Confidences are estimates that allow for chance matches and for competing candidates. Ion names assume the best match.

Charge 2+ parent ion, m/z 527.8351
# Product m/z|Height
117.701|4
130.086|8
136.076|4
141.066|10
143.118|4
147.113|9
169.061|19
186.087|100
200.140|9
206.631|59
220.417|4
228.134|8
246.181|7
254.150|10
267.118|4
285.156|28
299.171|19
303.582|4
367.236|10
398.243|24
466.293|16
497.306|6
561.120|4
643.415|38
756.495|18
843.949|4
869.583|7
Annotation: y(1) +K = 147.113, y(2) +V = 246.181, y(6) = 643.415, y(7) +I = 756.495, y(8) +L = 869.583, b(2) +AN = 186.087, b(3) +L = 299.171, y(1)-NH3 = 130.086, b(2)-NH3 = 169.061, internal NL-CO = 200.140, internal NL = 228.134, internal GIN = 285.156, internal NLIG = 398.243
First choice: ANLIGINLVK
Confidence: very strong
Theoretical neutral mass: 1053.6546 Da
Explained intensity: 67%
Cleavages seen: 5 of 9
Measured neutral mass: 1053.656 Da
Order taken from the database: A1-N2, G5-L8

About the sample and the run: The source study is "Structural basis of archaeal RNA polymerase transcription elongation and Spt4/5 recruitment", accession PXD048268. Species of origin: Pyrococcus furiosus. Structure-function study of archaeal RNA polymerase and Spt4/5 in Pyrococcus furiosus. Affinity purification-mass spectrometry compared His-tagged RNA polymerase (rpoD-tagged strain) pulldowns with a His-tag-only control strain to identify interacting proteins, four replicates each. Protease: trypsin. MS instrument: Q Exactive HF.